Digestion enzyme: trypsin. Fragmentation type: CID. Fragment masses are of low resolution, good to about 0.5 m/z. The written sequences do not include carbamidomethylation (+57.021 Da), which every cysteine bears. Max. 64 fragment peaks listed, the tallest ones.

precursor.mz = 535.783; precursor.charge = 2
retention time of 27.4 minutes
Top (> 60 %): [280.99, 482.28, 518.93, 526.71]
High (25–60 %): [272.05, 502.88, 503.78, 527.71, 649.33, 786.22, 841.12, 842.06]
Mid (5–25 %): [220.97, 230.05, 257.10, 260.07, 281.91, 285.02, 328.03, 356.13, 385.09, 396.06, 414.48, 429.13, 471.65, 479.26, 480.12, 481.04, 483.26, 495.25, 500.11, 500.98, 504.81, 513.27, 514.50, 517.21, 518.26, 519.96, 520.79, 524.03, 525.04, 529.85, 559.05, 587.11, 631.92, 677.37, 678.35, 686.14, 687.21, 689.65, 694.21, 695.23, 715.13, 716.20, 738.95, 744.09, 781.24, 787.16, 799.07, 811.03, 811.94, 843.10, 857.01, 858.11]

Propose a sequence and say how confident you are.
GAGVAQSDLPR - near certain, 99%

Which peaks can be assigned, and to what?
526.71 precursor-18^2, 786.22 y7, 272.05 y2, 715.13 y6, 787.16 y7+i, 587.11 y5, 385.09 y3, 686.14 b8, 471.65 y9^2, 285.02 b4, 328.03 a5, 500.11 y4, 687.21 b8+i, 716.20 y6+i, 356.13 b5, 781.24 b9-18

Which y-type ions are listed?
y2, y3, y4, y5, y6, y7 and y9.

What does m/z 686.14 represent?
The ion at m/z 686.14 is b8, corresponding to the first 8 residues (GAGVAQSD), charge 1+.

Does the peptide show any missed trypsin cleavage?
No site was missed.

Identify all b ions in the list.
b4, b5 and b8.